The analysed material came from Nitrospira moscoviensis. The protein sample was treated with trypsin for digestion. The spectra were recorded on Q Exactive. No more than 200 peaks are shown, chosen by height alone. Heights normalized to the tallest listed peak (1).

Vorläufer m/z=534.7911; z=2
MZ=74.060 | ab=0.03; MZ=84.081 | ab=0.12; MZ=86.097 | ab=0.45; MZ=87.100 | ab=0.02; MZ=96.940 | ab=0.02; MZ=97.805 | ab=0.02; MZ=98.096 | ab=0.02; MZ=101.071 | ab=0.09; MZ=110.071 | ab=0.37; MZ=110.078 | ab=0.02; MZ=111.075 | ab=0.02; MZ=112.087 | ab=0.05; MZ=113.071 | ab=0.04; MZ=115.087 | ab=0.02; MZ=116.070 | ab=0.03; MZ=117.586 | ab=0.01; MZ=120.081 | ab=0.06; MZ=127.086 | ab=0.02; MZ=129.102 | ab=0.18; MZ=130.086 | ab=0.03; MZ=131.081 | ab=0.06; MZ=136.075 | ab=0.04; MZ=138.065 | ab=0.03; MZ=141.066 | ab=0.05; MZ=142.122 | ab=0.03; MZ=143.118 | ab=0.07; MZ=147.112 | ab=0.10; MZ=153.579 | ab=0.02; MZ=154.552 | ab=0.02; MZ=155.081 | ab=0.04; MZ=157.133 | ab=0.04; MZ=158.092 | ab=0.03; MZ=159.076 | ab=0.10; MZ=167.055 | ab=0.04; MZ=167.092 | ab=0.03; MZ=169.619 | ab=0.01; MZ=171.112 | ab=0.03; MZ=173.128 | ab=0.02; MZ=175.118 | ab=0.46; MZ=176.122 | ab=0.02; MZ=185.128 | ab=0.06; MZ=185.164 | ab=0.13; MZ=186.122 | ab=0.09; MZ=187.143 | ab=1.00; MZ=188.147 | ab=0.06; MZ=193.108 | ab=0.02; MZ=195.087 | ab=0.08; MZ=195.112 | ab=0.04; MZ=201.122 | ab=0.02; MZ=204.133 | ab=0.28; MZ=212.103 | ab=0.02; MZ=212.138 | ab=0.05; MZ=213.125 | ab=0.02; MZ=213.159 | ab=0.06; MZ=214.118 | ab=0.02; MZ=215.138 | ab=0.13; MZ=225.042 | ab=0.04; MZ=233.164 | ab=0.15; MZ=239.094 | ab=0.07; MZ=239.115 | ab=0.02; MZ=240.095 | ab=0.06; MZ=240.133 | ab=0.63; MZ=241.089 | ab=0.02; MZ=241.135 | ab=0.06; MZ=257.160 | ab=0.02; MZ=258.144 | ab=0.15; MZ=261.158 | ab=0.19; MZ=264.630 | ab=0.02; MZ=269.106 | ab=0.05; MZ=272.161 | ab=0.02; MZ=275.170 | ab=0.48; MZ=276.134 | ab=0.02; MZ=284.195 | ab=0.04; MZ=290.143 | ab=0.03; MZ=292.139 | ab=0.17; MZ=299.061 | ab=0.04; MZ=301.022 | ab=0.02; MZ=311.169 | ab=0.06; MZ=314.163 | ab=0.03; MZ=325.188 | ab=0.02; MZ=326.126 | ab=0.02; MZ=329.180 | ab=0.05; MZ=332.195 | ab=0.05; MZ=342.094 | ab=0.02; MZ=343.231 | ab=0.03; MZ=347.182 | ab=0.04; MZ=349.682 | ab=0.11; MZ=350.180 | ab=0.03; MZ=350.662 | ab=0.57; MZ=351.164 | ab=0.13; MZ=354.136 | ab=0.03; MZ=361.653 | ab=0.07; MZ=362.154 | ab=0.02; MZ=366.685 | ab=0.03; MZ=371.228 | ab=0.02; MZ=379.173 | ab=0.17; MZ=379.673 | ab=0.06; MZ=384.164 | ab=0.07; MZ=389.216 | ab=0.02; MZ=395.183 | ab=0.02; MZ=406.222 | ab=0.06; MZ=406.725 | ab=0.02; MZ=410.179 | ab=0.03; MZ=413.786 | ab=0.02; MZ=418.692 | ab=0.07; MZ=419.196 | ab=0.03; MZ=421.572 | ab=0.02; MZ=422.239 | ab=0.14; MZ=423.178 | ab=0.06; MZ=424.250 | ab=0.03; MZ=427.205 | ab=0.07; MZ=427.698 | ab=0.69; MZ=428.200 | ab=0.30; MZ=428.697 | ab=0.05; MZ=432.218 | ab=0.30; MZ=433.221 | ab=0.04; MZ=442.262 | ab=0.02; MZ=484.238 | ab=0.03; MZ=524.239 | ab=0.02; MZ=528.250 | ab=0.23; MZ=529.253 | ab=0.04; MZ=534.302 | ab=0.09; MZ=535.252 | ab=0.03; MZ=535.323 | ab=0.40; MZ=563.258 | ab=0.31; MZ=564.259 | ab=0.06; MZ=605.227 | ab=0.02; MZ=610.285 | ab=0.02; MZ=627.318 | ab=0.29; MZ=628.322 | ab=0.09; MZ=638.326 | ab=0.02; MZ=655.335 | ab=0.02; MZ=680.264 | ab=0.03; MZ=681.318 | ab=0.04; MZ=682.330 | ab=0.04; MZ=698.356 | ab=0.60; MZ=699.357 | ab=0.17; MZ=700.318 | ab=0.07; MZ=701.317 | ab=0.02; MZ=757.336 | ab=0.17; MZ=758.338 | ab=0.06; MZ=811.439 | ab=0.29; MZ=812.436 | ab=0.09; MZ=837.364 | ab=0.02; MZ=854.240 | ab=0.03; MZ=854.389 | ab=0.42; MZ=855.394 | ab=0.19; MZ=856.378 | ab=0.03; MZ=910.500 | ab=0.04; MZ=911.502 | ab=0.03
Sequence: GTVIAVTHDR
Confidence in the match: 0.99
Chemical formula: C45H77N15O15 | Intensity explained: 33% | Bond coverage: 8 of 9 | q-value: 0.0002 | Organism: Nitrospira moscoviensis | Order taken from the database: G1-T2
Peaks accounted for: 74.06 immonium T; 86.10 immonium L/I; 87.10 immonium L/I isotope; 110.07 immonium H; 111.08 immonium H isotope; 112.09 immonium R-NH3; 131.08 a2; 141.07 b2-H2O; 158.09 y1-NH3; 159.08 b2; 175.12 y1; 176.12 y1 isotope; 240.13 b3-H2O; 241.14 b3-H2O isotope; 258.14 b3; 272.16 internal AVT; 284.20 internal VIA; 290.14 y2; 314.16 y5^2; 343.23 a4; 349.68 y6^2; 350.18 y6^2 isotope; 371.23 b4; 406.22 y7^2; 406.73 y7^2 isotope; 410.18 y3-NH3; 424.25 b5-H2O; 427.21 y3; 442.26 b5; 528.25 y4; 529.25 y4 isotope; 627.32 y5; 628.32 y5 isotope; 698.36 y6; 699.36 y6 isotope; 811.44 y7; 812.44 y7 isotope; 910.50 y8; 911.50 y8 isotope
Another precursor seems to contribute: TLPGHMGAER [z=2] - 215.14 b2; 432.22 y4; 563.26 y5; 700.32 y6; 757.34 y7; 854.39 y8